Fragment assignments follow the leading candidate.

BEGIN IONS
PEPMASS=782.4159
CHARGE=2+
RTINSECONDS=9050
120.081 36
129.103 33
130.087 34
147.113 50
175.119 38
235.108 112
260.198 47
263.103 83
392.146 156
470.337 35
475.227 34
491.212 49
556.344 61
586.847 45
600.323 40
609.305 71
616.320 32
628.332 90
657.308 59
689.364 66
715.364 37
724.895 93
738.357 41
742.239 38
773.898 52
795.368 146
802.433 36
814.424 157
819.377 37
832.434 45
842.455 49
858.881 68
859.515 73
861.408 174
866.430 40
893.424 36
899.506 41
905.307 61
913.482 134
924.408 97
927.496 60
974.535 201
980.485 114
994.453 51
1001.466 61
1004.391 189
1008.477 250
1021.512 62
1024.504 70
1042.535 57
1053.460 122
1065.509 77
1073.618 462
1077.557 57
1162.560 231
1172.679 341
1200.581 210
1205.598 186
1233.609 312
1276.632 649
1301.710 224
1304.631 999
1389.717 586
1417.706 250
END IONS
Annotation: 147.113 = y1 +K, 260.198 = y2 +L, 556.344 = y6, 859.515 = y8 +RF, 974.535 = y9 +D, 1073.618 = y10 +V, 1172.679 = y11 +V, 586.847 = y11(2+), 1301.710 = y12 +E, 724.895 = y13(2+) +F, 263.103 = b2 +DF, 392.146 = b3 +E, 491.212 = b4 +V, 861.408 = b7 +VDR, 1008.477 = b8 +F, 1162.560 = b10 +PG, 1233.609 = b11 +A, 1304.631 = b12 +A, 1417.706 = b13 +L, 129.103 = y1-H2O, 130.087 = y1-NH3, 235.108 = a2, 980.485 = a8, 1205.598 = a11, 1276.632 = a12, 1389.717 = a13, 773.898 = precursor-NH3(2+), 120.081 = imm F
What it could be: {"DFEVVDRFPGAALK": "confident, 99%"}
Modifications: none
Monoisotopic mass: 1562.8093 Da
Error: +5.1 ppm
Matched intensity: 70%
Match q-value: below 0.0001

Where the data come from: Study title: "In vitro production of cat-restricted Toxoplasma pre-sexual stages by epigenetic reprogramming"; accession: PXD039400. Organisms in this study: Homo sapiens and Toxoplasma gondii RH. Conditions of this sample: strain: RH AP2XII-1 mAID / AP2XI-2 mAID; material: infected human foreskin fibroblast cells; genotype: AP2XII-1 and AP2XI-2 conditional double knockdown (auxin-inducible degron); treatment: indole-3-acetic acid (AP2 depletion); time: 48 h; medium: DMEM with 10% fetal bovine serum. The proteins were cleaved with trypsin. Source instrument: Q Exactive HF.